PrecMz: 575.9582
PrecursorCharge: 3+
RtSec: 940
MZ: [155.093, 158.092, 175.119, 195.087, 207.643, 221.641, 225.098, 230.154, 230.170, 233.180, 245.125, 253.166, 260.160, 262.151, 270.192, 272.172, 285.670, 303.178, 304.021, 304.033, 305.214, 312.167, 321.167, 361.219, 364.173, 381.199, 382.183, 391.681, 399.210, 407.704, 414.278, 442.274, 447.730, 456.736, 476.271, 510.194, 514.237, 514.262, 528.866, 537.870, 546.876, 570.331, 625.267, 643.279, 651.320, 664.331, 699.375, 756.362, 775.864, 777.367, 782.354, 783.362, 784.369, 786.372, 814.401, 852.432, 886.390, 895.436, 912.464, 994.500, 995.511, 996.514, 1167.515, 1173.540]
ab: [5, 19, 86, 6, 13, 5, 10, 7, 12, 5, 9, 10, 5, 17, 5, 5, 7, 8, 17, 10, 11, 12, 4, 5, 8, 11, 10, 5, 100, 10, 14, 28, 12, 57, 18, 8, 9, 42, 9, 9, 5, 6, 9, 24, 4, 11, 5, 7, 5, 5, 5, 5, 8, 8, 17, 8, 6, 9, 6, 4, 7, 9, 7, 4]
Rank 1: [TMTpro]-HQEDLREDHSR, 99%
Elemental formula: C64[13C]7H113N23[15N]2O25
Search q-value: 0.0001
Species: Rattus norvegicus
Precursor neutral mass: 1724.853 Da
Stretches of unproven order: L5-R6
Assignments: y3 (399.210), y1 (175.119), y7++ (456.736), internal-EDLR (514.262), b1 (442.274), y5 (643.279), y1-NH3 (158.092), y2 (262.151), b4 (814.401), a1 (414.278), y7-H2O++ (447.730), b8++ (664.331), y3-H2O (381.199), tag ion (305.214), y3-NH3 (382.183), internal-HS (225.098), b4++ (407.704), y2-NH3 (245.125), y5-H2O (625.267), y7-NH3 (895.436), y4 (514.237), b2++ (285.670), y7 (912.464), b2 (570.331), internal-LR (270.192), b3 (699.375), y6-NH3 (782.354), b1++ (221.641), y6-NH3++ (391.681)

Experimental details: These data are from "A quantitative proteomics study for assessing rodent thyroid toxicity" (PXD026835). Species sampled: Rattus norvegicus. Recorded for this sample: strain: Wistar (RjHan:WI), male; material: liver; fraction: 2. The sample was digested using trypsin. Instrument: Q Exactive HF (fragmentation by HCD).